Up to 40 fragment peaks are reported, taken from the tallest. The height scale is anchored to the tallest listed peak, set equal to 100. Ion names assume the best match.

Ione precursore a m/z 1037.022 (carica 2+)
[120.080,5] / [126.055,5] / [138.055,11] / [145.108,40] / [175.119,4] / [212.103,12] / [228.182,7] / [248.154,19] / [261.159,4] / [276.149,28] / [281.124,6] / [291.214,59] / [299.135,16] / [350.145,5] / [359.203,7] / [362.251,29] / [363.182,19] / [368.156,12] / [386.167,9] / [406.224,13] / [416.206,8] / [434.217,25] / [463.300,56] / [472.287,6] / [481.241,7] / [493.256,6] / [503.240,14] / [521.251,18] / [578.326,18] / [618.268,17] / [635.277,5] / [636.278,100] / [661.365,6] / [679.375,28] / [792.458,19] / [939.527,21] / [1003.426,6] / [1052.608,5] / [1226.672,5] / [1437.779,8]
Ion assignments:
y1+ +K[+144.1021]	291.214
y2+ +A	362.251
y3+ +T	463.300
y4+ +D	578.326
y5+ +T	679.375
y6+ +L	792.458
y7+ +F	939.527
y8+ +I	1052.608
y10+ +SS	1226.672
y12+ +PN	1437.779
b1+ +[+144.1021]-M	276.149
b2+ +S	363.182
b3+ +A	434.217
b4+ +S	521.251
b5+ +D	636.278
y5-H2O+	661.365
b3-H2O+	416.206
b4-H2O+	503.240
b5-H2O+	618.268
b9-H2O+	1003.426
a1+	248.154
a3+	406.224
a4+	493.256
int. PN	212.103
int. IF	261.159
int. PNS-H2O	281.124
int. PNS	299.135
int. PNSS	386.167
imm(F)	120.080
intact tag	145.108
Potential peptides:
1) [+144.1021]-MSASDPNSSIFLTDTAK[+144.1021] (0.99)
Mods: an iTRAQ 4-plex tag on the N-terminus and an iTRAQ 4-plex tag on K17; Molecular formula: C83[13C]6H145N21[15N]2O31S; Cleavages seen: 14 of 16; Source protein: Tryptophan--tRNA ligase, cytoplasmic (Wars1, P32921); Order taken from the database: P6-N7

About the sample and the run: The sample under study is from Mus musculus. Sample conditions: material: sperm; itraq mix: Cmtm4 knockout and wild type. The digestion used trypsin. Which instrument? Q Exactive.